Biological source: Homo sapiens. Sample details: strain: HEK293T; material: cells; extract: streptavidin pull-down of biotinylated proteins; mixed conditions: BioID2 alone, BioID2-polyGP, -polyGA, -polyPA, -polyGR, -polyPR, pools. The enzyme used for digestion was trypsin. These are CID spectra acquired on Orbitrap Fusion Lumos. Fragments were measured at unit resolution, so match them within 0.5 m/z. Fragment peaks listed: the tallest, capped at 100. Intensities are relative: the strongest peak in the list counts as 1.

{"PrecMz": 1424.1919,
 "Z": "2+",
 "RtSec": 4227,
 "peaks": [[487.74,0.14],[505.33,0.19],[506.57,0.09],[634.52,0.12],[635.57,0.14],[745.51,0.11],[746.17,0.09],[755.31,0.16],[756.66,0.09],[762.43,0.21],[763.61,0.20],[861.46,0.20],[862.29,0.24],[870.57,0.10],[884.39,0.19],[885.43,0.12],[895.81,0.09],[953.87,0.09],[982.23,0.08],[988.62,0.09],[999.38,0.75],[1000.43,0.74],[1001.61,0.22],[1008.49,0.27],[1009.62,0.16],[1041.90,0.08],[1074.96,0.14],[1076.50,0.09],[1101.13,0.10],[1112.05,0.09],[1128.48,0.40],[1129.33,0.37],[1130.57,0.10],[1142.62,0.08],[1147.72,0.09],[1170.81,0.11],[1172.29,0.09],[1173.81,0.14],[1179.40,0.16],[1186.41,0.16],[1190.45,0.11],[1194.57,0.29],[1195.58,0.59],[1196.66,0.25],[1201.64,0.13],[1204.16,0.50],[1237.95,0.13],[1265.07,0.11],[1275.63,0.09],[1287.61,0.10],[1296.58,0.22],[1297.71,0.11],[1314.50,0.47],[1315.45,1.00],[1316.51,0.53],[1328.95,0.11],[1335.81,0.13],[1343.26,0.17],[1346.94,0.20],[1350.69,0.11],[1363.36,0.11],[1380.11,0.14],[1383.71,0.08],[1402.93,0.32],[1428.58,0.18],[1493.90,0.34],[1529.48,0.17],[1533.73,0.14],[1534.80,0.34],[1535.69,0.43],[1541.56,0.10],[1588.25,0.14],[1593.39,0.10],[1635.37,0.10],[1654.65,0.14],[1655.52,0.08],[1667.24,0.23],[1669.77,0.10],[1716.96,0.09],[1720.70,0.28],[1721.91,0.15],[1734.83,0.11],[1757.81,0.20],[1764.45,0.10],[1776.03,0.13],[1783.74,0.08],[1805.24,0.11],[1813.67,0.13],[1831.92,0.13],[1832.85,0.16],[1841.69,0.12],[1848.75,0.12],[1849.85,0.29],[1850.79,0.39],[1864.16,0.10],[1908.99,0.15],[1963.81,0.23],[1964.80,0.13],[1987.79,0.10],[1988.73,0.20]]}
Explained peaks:
ion	m/z
y2+	505.33
b4+	755.31
y4+	762.43
y5+	861.46
b5+	884.39
b5+ isotope	885.43
b6+	999.38
y6+	1008.49
y6+ isotope	1009.62
b7+	1128.48
y7+	1194.57
b9-H2O+	1296.58
b9-H2O+ isotope	1297.71
b9+	1314.50
y10+	1533.73
y13+	1848.75
y14+	1963.81
y14+ isotope	1964.80
Leading candidate: [TMT6plex]-YTFNEDEGELPEWFVQEEK[TMT6plex]
Estimated probability: 0.99
Mods: a TMT 6/10/11-plex tag on the N-terminus and a TMT 6/10/11-plex tag on K19 | Formula: C125[13C]8H189N25[15N]2O42 | Calculated monoisotopic mass: 2846.3693 Da | Explained intensity: 23% | Backbone bonds with an ion: 10 of 18 | From protein: pre-rRNA 2'-O-ribose RNA methyltransferase FTSJ3 (FTSJ3, Q8IY81) | Protein's organism: Homo sapiens | Measured neutral mass: 2846.369 Da | Residues whose order the peaks leave open: Y1-N4, G8-E9, L10-E12, Q16-E17, E18-K19